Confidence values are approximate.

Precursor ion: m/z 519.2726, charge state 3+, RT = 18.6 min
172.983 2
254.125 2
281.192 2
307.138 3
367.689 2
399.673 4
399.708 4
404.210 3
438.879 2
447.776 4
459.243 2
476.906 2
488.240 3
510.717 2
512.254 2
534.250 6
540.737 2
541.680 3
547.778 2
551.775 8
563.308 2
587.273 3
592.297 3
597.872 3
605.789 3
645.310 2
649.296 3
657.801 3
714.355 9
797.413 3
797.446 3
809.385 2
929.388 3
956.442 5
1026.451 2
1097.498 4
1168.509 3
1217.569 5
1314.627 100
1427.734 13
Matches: {"KLPDADRQDLDAAK": "90%"}
PTMs: none
Precursor mass error: -2.7 ppm
Share of listed intensity explained: 56%
Cleavages seen: 5 of 13
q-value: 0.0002
From protein: Spx/MgsR-related protein (CCNA_01714, A0A0H3CA40)
Location: 65-78
Observed mass: 1554.796 Da
Matched peaks: {"404.210": "y4", "551.775": "y10++", "1217.569": "y11", "1314.627": "y12", "438.879": "y12+++", "714.355": "y13++", "649.296": "y12-NH3++"}

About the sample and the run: This sample is of Caulobacter vibrioides NA1000 origin. Recorded for this sample: strain: NA1000; medium: PYE. Peptides were generated by digestion with trypsin. Instrument used: timsTOF Pro.